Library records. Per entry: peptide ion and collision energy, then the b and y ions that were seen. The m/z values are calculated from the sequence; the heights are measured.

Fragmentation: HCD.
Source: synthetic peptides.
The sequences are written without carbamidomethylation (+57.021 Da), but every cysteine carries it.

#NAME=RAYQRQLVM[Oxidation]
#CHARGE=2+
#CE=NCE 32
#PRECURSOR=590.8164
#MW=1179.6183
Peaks
166.053 ... 357 [y1]
265.122 ... 214 [y2]
338.188 ... 214 [b5^2+]
402.217 ... 143 [b6^2+]
458.759 ... 285 [b7^2+]
508.293 ... 999 [b8^2+]
519.267 ... 143 [b4]
675.369 ... 71 [b5]

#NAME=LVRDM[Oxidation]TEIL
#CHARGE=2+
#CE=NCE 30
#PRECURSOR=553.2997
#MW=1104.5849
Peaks
132.102 ... 230 [y1]
213.160 ... 40 [b2]
245.186 ... 250 [y2]
316.165 ... 10 [b5^2+]
366.689 ... 80 [b6^2+]
369.261 ... 20 [b3]
431.210 ... 350 [b7^2+]
484.288 ... 20 [b4]
487.752 ... 40 [b8^2+]
631.323 ... 50 [b5]
732.371 ... 130 [b6]
861.413 ... 999 [b7]
893.440 ... 40 [y7]
974.498 ... 260 [b8]

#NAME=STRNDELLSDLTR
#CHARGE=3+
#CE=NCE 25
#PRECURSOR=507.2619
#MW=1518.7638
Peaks
175.119 ... 20 [y1]
276.167 ... 50 [y2]
287.633 ... 20 [b5^2+]
296.158 ... 50 [y5^2+]
352.154 ... 90 [b6^2+]
352.701 ... 100 [y6^2+]
389.251 ... 160 [y3]
408.696 ... 130 [b7^2+]
465.238 ... 70 [b8^2+]
504.278 ... 240 [y4]
508.754 ... 30 [b9^2+]
574.258 ... 50 [b5]
591.310 ... 999 [y5]
703.301 ... 360 [b6]
704.394 ... 300 [y6]
816.385 ... 519 [b7]
929.469 ... 50 [b8]

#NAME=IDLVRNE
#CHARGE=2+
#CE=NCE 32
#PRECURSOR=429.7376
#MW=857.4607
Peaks
148.060 ... 20 [y1]
229.118 ... 220 [b2]
262.103 ... 20 [y2]
342.202 ... 20 [b3]
418.204 ... 160 [y3]
517.273 ... 310 [y4]
630.357 ... 749 [y5]
745.384 ... 999 [y6]

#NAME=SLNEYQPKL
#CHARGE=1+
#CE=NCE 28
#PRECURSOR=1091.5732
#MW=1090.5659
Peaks
201.123 ... 40 [b2]
260.197 ... 150 [y2]
315.166 ... 150 [b3]
357.250 ... 999 [y3]
444.209 ... 559 [b4]
485.308 ... 240 [y4]
607.272 ... 500 [b5]
648.372 ... 330 [y5]
735.331 ... 529 [b6]
777.414 ... 90 [y6]
891.457 ... 160 [y7]
960.479 ... 30 [b8]

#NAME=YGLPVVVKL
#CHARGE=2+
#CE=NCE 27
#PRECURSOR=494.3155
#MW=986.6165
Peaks
132.102 ... 20 [y1]
221.092 ... 410 [b2]
260.197 ... 150 [y2]
327.731 ... 500 [y6^2+]
334.176 ... 170 [b3]
359.265 ... 80 [y3]
384.273 ... 120 [y7^2+]
458.334 ... 80 [y4]
530.297 ... 20 [b5]
557.402 ... 60 [y5]
629.366 ... 30 [b6]
654.455 ... 999 [y6]
728.434 ... 30 [b7]
767.539 ... 70 [y7]
824.560 ... 180 [y8]

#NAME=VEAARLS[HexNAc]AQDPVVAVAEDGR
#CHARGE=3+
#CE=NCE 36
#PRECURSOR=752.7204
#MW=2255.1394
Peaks
175.119 ... 70 [y1]
229.118 ... 80 [b2]
232.140 ... 669 [y2]
300.155 ... 50 [b3]
347.167 ... 110 [y3]
371.193 ... 20 [b4]
476.210 ... 60 [y4]
527.294 ... 60 [b5]
547.247 ... 190 [y5]
640.378 ... 20 [b6]
646.315 ... 190 [y6]
717.353 ... 340 [y7]
816.421 ... 290 [y8]
855.457 ... 10 [b15^2+]
915.489 ... 40 [y9]
943.484 ... 20 [y16^2+]
1012.542 ... 969 [y10]
1014.521 ... 90 [y18^2+]
1041.521 ... 999 [b19^2+]
1127.569 ... 40 [y11]
1244.612 ... 80 [b10]
1255.628 ... 10 [y12]

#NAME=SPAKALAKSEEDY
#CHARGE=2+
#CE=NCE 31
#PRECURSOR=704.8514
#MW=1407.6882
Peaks
182.081 ... 280 [y1]
185.092 ... 609 [b2]
256.129 ... 529 [b3]
297.108 ... 270 [y2]
384.224 ... 350 [b4]
426.151 ... 70 [y3]
427.758 ... 40 [b9^2+]
455.261 ... 470 [b5]
492.280 ... 110 [b10^2+]
556.801 ... 320 [b11^2+]
568.345 ... 350 [b6]
577.290 ... 240 [y10^2+]
612.809 ... 110 [y11^2+]
614.314 ... 999 [b12^2+]
639.382 ... 350 [b7]
642.225 ... 80 [y5]
661.335 ... 290 [y12^2+]
767.477 ... 150 [b8]
770.320 ... 280 [y6]
841.357 ... 420 [y7]
854.509 ... 60 [b9]
954.441 ... 599 [y8]
983.552 ... 100 [b10]
1025.479 ... 679 [y9]
1112.595 ... 80 [b11]
1153.573 ... 220 [y10]
1224.611 ... 160 [y11]
1227.622 ... 40 [b12]

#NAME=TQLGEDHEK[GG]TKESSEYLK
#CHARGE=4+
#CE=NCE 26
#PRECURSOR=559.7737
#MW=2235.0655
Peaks
147.113 ... 20 [y1]
230.114 ... 210 [b2]
343.198 ... 20 [b3]
531.602 ... 20 [y12^3+]
569.944 ... 20 [y13^3+]
612.958 ... 10 [y14^3+]
631.966 ... 240 [y15^3+]
669.660 ... 999 [y16^3+]
712.347 ... 50 [y17^3+]
726.367 ... 20 [y6]
728.370 ... 30 [y11^2+]
796.899 ... 10 [y12^2+]
854.413 ... 10 [y13^2+]
855.409 ... 20 [y7]
947.445 ... 10 [y15^2+]

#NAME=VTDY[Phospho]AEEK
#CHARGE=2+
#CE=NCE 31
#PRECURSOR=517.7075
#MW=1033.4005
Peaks
147.113 ... 80 [y1]
201.123 ... 220 [b2]
276.155 ... 110 [y2]
405.198 ... 50 [y3]
468.173 ... 260 [y7^2+]
476.235 ... 120 [y4]
719.265 ... 240 [y5]
834.292 ... 909 [y6]
935.339 ... 999 [y7]

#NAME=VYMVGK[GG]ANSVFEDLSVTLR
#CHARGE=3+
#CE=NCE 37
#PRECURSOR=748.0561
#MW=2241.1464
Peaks
175.119 ... 280 [y1]
263.139 ... 959 [b2]
288.203 ... 80 [y2]
389.251 ... 220 [y3]
394.180 ... 220 [b3]
488.319 ... 180 [y4]
493.248 ... 40 [b4]
540.290 ... 10 [y9^2+]
550.269 ... 20 [b5]
575.351 ... 569 [y5]
688.435 ... 639 [y6]
792.407 ... 50 [b6]
803.462 ... 589 [y7]
875.460 ... 20 [y15^2+]
932.505 ... 490 [y8]
1064.519 ... 40 [b9]
1079.573 ... 999 [y9]
1163.588 ... 40 [b10]
1178.642 ... 180 [y10]
1265.674 ... 200 [y11]
1310.656 ... 30 [b11]
1379.717 ... 250 [y12]
1450.754 ... 230 [y13]